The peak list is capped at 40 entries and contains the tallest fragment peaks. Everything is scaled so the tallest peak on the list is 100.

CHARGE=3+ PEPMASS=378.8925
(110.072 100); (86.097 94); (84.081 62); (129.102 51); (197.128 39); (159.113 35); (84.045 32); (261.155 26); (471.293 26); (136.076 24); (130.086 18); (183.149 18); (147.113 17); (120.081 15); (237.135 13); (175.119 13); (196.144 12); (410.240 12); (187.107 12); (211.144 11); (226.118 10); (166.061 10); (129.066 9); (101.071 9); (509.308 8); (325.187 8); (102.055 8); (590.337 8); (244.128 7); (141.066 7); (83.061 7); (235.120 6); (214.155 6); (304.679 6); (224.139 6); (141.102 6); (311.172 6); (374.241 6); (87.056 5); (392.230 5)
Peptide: QLSVVHPINK (99%)
PTMs: none; Precursor mass error: -0.0 ppm; Share of listed intensity explained: 78%; Bond coverage: 5 of 9; Measured neutral mass: 1133.656 Da; Residues whose order the peaks leave open: Q1-V5
Assigned peaks:
(110.072 100) imm. H; (86.097 94) imm. L/I; (84.081 62) imm. K-NH3; (129.102 51) y1-H2O; (197.128 39) ?; (159.113 35) int. SV-CO; (84.045 32) imm. Q-NH3; (261.155 26) y2; (471.293 26) y4; (136.076 24) ?; (130.086 18) y1-NH3; (183.149 18) int. PI-CO; (147.113 17) y1; (120.081 15) ?; (237.135 13) int. VH; (175.119 13) ?; (196.144 12) ?; (410.240 12) b4-H2O; (187.107 12) int. SV; (211.144 11) int. PI; (226.118 10) ?; (166.061 10) ?; (129.066 9) ?; (101.071 9) a1; (509.308 8) b5-H2O; (325.187 8) int. PIN; (102.055 8) ?; (590.337 8) ?; (244.128 7) y2-NH3; (141.066 7) ?; (83.061 7) ?; (235.120 6) int. HP; (214.155 6) a2; (304.679 6) y5++; (224.139 6) b2-H2O; (141.102 6) ?; (311.172 6) b3-H2O; (374.241 6) y3; (87.056 5) imm. N; (392.230 5) ?

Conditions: Cleaved with trypsin. Tandem mass spectra were obtained by HCD.